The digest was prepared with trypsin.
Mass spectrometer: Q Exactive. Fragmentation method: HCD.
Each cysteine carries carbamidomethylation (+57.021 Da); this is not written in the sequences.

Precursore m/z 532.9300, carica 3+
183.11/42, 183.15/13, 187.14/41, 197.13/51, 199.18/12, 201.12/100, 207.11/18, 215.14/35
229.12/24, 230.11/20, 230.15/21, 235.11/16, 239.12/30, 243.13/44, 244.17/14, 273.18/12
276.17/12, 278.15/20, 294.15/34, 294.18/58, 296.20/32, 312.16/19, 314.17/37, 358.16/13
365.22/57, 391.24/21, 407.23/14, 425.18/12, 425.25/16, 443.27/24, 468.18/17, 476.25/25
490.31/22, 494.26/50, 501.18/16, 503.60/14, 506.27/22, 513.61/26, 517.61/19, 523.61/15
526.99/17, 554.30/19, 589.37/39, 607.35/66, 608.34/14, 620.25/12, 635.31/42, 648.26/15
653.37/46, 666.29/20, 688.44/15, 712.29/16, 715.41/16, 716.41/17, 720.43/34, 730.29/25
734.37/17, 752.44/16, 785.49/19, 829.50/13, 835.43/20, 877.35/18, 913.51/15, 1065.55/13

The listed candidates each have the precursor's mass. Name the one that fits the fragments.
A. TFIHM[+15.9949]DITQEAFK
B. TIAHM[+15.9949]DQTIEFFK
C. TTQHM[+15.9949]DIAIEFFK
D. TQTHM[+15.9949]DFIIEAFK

D; TQTHM[+15.9949]DFIIEAFK. Matching the b and y ions to the spectrum gives 4 for A, 2 for B, 2 for C and 9 for D.

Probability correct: 0.99
What each peak is: {"183.11": "y(3)^2", "230.11": "b(2)", "276.17": "y(2)-H2O", "294.18": "y(2)", "314.17": "int IEA", "365.22": "y(3)", "425.25": "y(7)-H2O^2", "476.25": "y(4)-H2O", "494.26": "y(4)", "501.18": "int THM[+15.9949]D", "607.35": "y(5)", "666.29": "b(6)-CH4SO", "720.43": "y(6)", "730.29": "b(6)", "877.35": "b(7)"}